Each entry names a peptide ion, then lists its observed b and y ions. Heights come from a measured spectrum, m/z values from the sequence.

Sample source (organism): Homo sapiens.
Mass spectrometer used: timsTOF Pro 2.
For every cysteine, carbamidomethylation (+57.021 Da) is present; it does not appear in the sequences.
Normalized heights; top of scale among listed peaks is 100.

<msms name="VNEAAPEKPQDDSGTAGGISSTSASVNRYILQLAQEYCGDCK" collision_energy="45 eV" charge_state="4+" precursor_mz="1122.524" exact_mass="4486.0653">
<data>
<p mz="307.143" ab="88" annotation="y2"/>
<p mz="343.161" ab="66" annotation="b3"/>
<p mz="414.198" ab="14" annotation="b4"/>
<p mz="485.235" ab="72" annotation="b5"/>
<p mz="530.197" ab="65" annotation="y8 2+"/>
<p mz="639.223" ab="40" annotation="y5"/>
<p mz="686.287" ab="52" annotation="y11 2+"/>
<p mz="691.315" ab="61" annotation="b13 2+"/>
<p mz="711.331" ab="51" annotation="b7"/>
<p mz="805.868" ab="100" annotation="b16 2+"/>
<p mz="839.426" ab="73" annotation="b8"/>
<p mz="862.890" ab="70" annotation="b18 2+"/>
<p mz="880.903" ab="34" annotation="y14 2+"/>
<p mz="919.432" ab="55" annotation="b19 2+"/>
<p mz="931.328" ab="65" annotation="y7"/>
<p mz="1015.975" ab="84" annotation="y16 2+"/>
<p mz="1056.988" ab="24" annotation="b22 2+"/>
<p mz="1059.387" ab="55" annotation="y8"/>
<p mz="1109.025" ab="60" annotation="y18 2+"/>
<p mz="1130.424" ab="43" annotation="y9"/>
<p mz="1188.060" ab="62" annotation="y20 2+"/>
<p mz="1282.099" ab="40" annotation="y22 2+"/>
<p mz="1325.615" ab="76" annotation="y23 2+"/>
<p mz="1381.623" ab="25" annotation="b13"/>
<p mz="1438.645" ab="73" annotation="b14"/>
<p mz="1439.179" ab="64" annotation="y26 2+"/>
<p mz="1474.698" ab="60" annotation="y27 2+"/>
<p mz="1558.760" ab="72" annotation="b31 2+"/>
<p mz="1597.248" ab="19" annotation="y30 2+"/>
</data>
</msms>

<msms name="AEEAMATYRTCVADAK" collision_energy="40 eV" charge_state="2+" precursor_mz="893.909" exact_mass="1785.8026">
<data>
<p mz="218.150" ab="70" annotation="y2"/>
<p mz="333.177" ab="72" annotation="y3"/>
<p mz="404.214" ab="100" annotation="y4"/>
<p mz="603.244" ab="65" annotation="b6"/>
<p mz="1184.573" ab="46" annotation="y10"/>
<p mz="1383.603" ab="17" annotation="b12"/>
<p mz="1454.640" ab="22" annotation="b13"/>
</data>
</msms>

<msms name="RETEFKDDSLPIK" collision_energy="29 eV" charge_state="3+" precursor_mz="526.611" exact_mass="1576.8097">
<data>
<p mz="286.151" ab="26" annotation="b2"/>
<p mz="357.250" ab="45" annotation="y3"/>
<p mz="387.199" ab="53" annotation="b3"/>
<p mz="453.719" ab="37" annotation="b7 2+"/>
<p mz="458.261" ab="47" annotation="y8 2+"/>
<p mz="470.334" ab="35" annotation="y4"/>
<p mz="511.233" ab="63" annotation="b8 2+"/>
<p mz="516.241" ab="100" annotation="b4"/>
<p mz="531.795" ab="23" annotation="y9 2+"/>
<p mz="554.749" ab="84" annotation="b9 2+"/>
<p mz="557.366" ab="23" annotation="y5"/>
<p mz="596.316" ab="40" annotation="y10 2+"/>
<p mz="611.291" ab="51" annotation="b10 2+"/>
<p mz="646.840" ab="34" annotation="y11 2+"/>
<p mz="659.817" ab="23" annotation="b11 2+"/>
<p mz="663.310" ab="53" annotation="b5"/>
<p mz="672.393" ab="18" annotation="y6"/>
<p mz="711.362" ab="24" annotation="y12 2+"/>
<p mz="787.420" ab="29" annotation="y7"/>
<p mz="791.405" ab="16" annotation="b6"/>
<p mz="906.432" ab="20" annotation="b7"/>
<p mz="915.515" ab="26" annotation="y8"/>
<p mz="1062.583" ab="21" annotation="y9"/>
<p mz="1191.626" ab="21" annotation="y10"/>
<p mz="1221.575" ab="14" annotation="b10"/>
</data>
</msms>

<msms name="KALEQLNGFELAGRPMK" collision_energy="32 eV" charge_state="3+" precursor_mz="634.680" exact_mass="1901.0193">
<data>
<p mz="330.187" ab="70" annotation="y6 2+"/>
<p mz="375.206" ab="48" annotation="y3"/>
<p mz="386.729" ab="41" annotation="y7 2+"/>
<p mz="427.740" ab="45" annotation="b8 2+"/>
<p mz="442.266" ab="49" annotation="b4"/>
<p mz="451.250" ab="32" annotation="y8 2+"/>
<p mz="501.274" ab="41" annotation="b9 2+"/>
<p mz="531.307" ab="27" annotation="y4"/>
<p mz="553.295" ab="48" annotation="y10 2+"/>
<p mz="565.796" ab="32" annotation="b10 2+"/>
<p mz="570.325" ab="25" annotation="b5"/>
<p mz="588.329" ab="100" annotation="y5"/>
<p mz="610.316" ab="28" annotation="y11 2+"/>
<p mz="622.338" ab="42" annotation="b11 2+"/>
<p mz="659.366" ab="74" annotation="y6"/>
<p mz="666.858" ab="35" annotation="y12 2+"/>
<p mz="683.409" ab="27" annotation="b6"/>
<p mz="730.888" ab="30" annotation="y13 2+"/>
<p mz="764.418" ab="32" annotation="b14 2+"/>
<p mz="772.450" ab="50" annotation="y7"/>
<p mz="795.409" ab="4" annotation="y14 2+"/>
<p mz="797.452" ab="22" annotation="b7"/>
<p mz="851.951" ab="93" annotation="y15 2+"/>
<p mz="854.473" ab="51" annotation="b8"/>
<p mz="878.464" ab="43" annotation="b16 2+"/>
<p mz="887.469" ab="42" annotation="y16 2+"/>
<p mz="901.492" ab="59" annotation="y8"/>
<p mz="1001.541" ab="24" annotation="b9"/>
<p mz="1048.561" ab="37" annotation="y9"/>
<p mz="1105.582" ab="23" annotation="y10"/>
<p mz="1130.584" ab="64" annotation="b10"/>
<p mz="1243.668" ab="9" annotation="b11"/>
<p mz="1332.709" ab="30" annotation="y12"/>
</data>
</msms>

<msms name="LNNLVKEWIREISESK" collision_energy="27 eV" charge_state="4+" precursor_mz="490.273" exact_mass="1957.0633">
<data>
<p mz="342.177" ab="56" annotation="b3"/>
<p mz="481.269" ab="55" annotation="y8 2+"/>
<p mz="574.309" ab="46" annotation="y9 2+"/>
<p mz="638.830" ab="74" annotation="y10 2+"/>
<p mz="692.346" ab="35" annotation="y6"/>
<p mz="698.391" ab="79" annotation="b11 2+"/>
<p mz="702.878" ab="60" annotation="y11 2+"/>
<p mz="752.412" ab="33" annotation="y12 2+"/>
<p mz="808.954" ab="100" annotation="y13 2+"/>
<p mz="865.975" ab="68" annotation="y14 2+"/>
<p mz="1147.611" ab="36" annotation="y9"/>
<p mz="1276.653" ab="5" annotation="y10"/>
</data>
</msms>

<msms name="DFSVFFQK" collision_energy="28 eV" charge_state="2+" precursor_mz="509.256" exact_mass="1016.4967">
<data>
<p mz="263.103" ab="35" annotation="b2"/>
<p mz="275.171" ab="28" annotation="y2"/>
<p mz="350.135" ab="49" annotation="b3"/>
<p mz="422.240" ab="41" annotation="y3"/>
<p mz="569.308" ab="60" annotation="y4"/>
<p mz="668.377" ab="70" annotation="y5"/>
<p mz="755.409" ab="100" annotation="y6"/>
<p mz="902.477" ab="23" annotation="y7"/>
</data>
</msms>

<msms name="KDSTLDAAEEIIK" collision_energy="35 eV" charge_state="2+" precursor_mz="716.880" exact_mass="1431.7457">
<data>
<p mz="631.366" ab="100" annotation="y5"/>
<p mz="702.403" ab="73" annotation="y6"/>
<p mz="731.357" ab="53" annotation="b7"/>
<p mz="773.440" ab="77" annotation="y7"/>
<p mz="802.394" ab="52" annotation="b8"/>
<p mz="888.467" ab="35" annotation="y8"/>
<p mz="1001.551" ab="66" annotation="y9"/>
<p mz="1060.479" ab="89" annotation="b10"/>
<p mz="1102.599" ab="31" annotation="y10"/>
<p mz="1173.563" ab="21" annotation="b11"/>
<p mz="1189.631" ab="46" annotation="y11"/>
<p mz="1304.658" ab="90" annotation="y12"/>
</data>
</msms>

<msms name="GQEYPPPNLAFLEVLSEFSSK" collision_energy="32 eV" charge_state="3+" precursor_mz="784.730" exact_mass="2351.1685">
<data>
<p mz="478.193" ab="100" annotation="b4"/>
<p mz="575.246" ab="34" annotation="b5"/>
<p mz="672.299" ab="35" annotation="b6"/>
<p mz="684.320" ab="43" annotation="y6"/>
<p mz="889.472" ab="49" annotation="y16 2+"/>
<p mz="937.999" ab="42" annotation="y17 2+"/>
<p mz="1025.515" ab="42" annotation="y9"/>
</data>
</msms>

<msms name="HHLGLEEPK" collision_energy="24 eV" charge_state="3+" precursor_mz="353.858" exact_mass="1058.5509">
<data>
<p mz="244.166" ab="76" annotation="y2"/>
<p mz="275.125" ab="98" annotation="b2"/>
<p mz="308.171" ab="100" annotation="y5 2+"/>
<p mz="393.224" ab="63" annotation="y7 2+"/>
<p mz="445.231" ab="37" annotation="b4"/>
<p mz="502.251" ab="19" annotation="y4"/>
<p mz="687.357" ab="91" annotation="b6"/>
</data>
</msms>

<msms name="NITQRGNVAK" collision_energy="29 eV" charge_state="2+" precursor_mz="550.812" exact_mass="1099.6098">
<data>
<p mz="218.150" ab="100" annotation="y2"/>
<p mz="228.134" ab="78" annotation="b2"/>
<p mz="613.342" ab="37" annotation="b5"/>
<p mz="644.384" ab="49" annotation="y6"/>
<p mz="772.442" ab="40" annotation="y7"/>
<p mz="784.406" ab="42" annotation="b7"/>
<p mz="873.490" ab="76" annotation="y8"/>
<p mz="883.474" ab="49" annotation="b8"/>
<p mz="954.512" ab="14" annotation="b9"/>
</data>
</msms>

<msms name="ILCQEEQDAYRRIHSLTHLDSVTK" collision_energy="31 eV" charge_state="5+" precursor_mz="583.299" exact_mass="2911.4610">
<data>
<p mz="227.175" ab="80" annotation="b2"/>
<p mz="248.160" ab="100" annotation="y2"/>
<p mz="347.229" ab="43" annotation="y3"/>
<p mz="400.219" ab="76" annotation="y7 2+"/>
<p mz="434.261" ab="96" annotation="y4"/>
<p mz="515.265" ab="15" annotation="b4"/>
<p mz="549.288" ab="91" annotation="y5"/>
<p mz="550.801" ab="79" annotation="y10 2+"/>
<p mz="644.307" ab="46" annotation="b5"/>
<p mz="662.372" ab="40" annotation="y6"/>
<p mz="799.431" ab="32" annotation="y7"/>
<p mz="838.415" ab="98" annotation="b13 2+"/>
<p mz="900.479" ab="29" annotation="y8"/>
<p mz="1013.563" ab="69" annotation="y9"/>
<p mz="1057.526" ab="67" annotation="b17 2+"/>
<p mz="1070.567" ab="65" annotation="y18 2+"/>
<p mz="1263.638" ab="46" annotation="y21 2+"/>
<p mz="1283.627" ab="57" annotation="b21 2+"/>
<p mz="1343.654" ab="53" annotation="y22 2+"/>
<p mz="1350.738" ab="39" annotation="y12"/>
</data>
</msms>

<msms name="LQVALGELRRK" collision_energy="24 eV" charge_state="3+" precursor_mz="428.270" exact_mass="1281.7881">
<data>
<p mz="341.218" ab="39" annotation="b3"/>
<p mz="436.277" ab="56" annotation="y7 2+"/>
<p mz="471.796" ab="53" annotation="y8 2+"/>
<p mz="521.330" ab="100" annotation="y9 2+"/>
<p mz="585.359" ab="30" annotation="y10 2+"/>
<p mz="758.463" ab="26" annotation="y6"/>
<p mz="942.584" ab="23" annotation="y8"/>
</data>
</msms>

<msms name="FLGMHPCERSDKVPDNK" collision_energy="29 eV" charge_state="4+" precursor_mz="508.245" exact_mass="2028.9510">
<data>
<p mz="261.156" ab="85" annotation="y2"/>
<p mz="261.160" ab="85" annotation="b2"/>
<p mz="473.235" ab="46" annotation="y4"/>
<p mz="572.304" ab="44" annotation="y5"/>
<p mz="674.320" ab="58" annotation="y11 2+"/>
<p mz="722.846" ab="100" annotation="y12 2+"/>
<p mz="729.834" ab="68" annotation="b12 2+"/>
<p mz="779.369" ab="64" annotation="b13 2+"/>
<p mz="902.458" ab="51" annotation="y8"/>
</data>
</msms>